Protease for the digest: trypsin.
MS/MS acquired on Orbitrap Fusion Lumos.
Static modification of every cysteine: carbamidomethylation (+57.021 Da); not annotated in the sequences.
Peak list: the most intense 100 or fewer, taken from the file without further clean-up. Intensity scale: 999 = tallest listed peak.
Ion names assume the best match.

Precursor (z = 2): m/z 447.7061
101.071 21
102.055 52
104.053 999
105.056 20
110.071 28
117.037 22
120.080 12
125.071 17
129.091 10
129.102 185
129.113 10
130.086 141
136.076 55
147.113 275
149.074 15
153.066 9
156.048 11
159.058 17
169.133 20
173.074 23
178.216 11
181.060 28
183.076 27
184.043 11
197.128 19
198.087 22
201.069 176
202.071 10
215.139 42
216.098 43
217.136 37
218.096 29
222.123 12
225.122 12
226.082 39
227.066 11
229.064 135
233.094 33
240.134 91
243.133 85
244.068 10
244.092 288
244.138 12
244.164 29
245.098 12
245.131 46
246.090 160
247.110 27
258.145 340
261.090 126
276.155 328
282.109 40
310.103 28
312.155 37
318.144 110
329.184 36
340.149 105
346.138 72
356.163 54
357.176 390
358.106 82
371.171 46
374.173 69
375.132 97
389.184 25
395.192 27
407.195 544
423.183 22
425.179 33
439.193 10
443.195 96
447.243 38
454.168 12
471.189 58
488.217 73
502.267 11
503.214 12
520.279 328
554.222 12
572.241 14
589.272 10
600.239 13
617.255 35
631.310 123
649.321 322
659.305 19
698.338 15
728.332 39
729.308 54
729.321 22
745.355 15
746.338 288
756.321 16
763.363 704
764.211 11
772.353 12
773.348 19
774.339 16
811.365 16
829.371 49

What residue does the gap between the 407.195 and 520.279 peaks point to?
Spacing 113.084 -> leucine or isoleucine (L/I), residue mass 113.084.

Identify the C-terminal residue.
Lysine (K).

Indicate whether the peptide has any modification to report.
No.

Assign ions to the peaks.
102.055 imm. E | 104.053 imm. M | 105.056 imm. M isotope | 129.102 y1-H2O | 130.086 y1-NH3 | 147.113 y1 | 215.139 int. EL-CO | 216.098 int. NE-CO | 217.136 int. LM-CO | 218.096 a2 | 225.122 int. EL-H2O | 226.082 int. NE-H2O | 229.064 b2-NH3 | 233.094 int. ME-CO | 243.133 int. EL | 244.092 int. NE | 244.138 int. EL isotope | 245.098 int. NE isotope | 245.131 int. LM | 246.090 b2 | 258.145 y2-H2O | 261.090 int. ME | 276.155 y2 | 356.163 int. ELM-H2O | 357.176 int. NEL | 358.106 b3-NH3 | 374.173 int. ELM | 375.132 b3 | 389.184 y3-H2O | 407.195 y3 | 439.193 parent-NH3++ | 471.189 b4-NH3 | 488.217 b4 | 502.267 y4-H2O | 503.214 int. ELME | 520.279 y4 | 631.310 y5-H2O | 649.321 y5 | 745.355 y6-H2O | 746.338 y6-NH3 | 763.363 y6

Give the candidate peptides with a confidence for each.
1. MNELMEK - very high, 99%

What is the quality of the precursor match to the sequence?
theoretical_mz=447.7066; error=-1.1 ppm.

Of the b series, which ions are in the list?
b2, b3 and b4.

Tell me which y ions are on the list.
y1, y2, y3, y4, y5 and y6.

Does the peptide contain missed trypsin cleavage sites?
It has none.